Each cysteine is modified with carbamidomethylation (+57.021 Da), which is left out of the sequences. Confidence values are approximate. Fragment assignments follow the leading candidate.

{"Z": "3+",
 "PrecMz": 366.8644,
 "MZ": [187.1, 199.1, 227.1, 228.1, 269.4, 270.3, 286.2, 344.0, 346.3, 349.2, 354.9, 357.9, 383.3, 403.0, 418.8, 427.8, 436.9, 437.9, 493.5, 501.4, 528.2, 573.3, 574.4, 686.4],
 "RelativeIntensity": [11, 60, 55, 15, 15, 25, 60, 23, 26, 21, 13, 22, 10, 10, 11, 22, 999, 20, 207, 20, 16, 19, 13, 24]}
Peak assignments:
* 436.9 = y8++
* 493.5 = y9++
* 199.1 = a2
* 286.2 = y5++
* 227.1 = b2
* 686.4 = y6
* 344.0 = y6++
* 427.8 = y8-H2O++
Putative peptide: LLGEDTSVHK [0.99]
Mods: none | Chemical formula: C47H79N13O17 | Calculated mass: 1097.5717 Da | Precursor mass error: -0.3 ppm | Share of listed intensity explained: 84% | From protein: Reticulon-like protein (Os06g0503400, A0A0N7KM63) | Location: 64-73 | Precursor neutral mass: 1097.571 Da

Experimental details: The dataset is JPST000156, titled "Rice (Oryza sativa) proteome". The sample was obtained from Oryza sativa. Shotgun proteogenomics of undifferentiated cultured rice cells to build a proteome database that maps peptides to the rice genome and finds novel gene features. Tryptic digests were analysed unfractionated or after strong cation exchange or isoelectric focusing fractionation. The sample: material: undifferentiated cultured cells; extract: tryptic digest. The sample was digested using trypsin. The mass spectrometer used for acquisition was LTQ Orbitrap. Fragment tolerance: 0.5 m/z.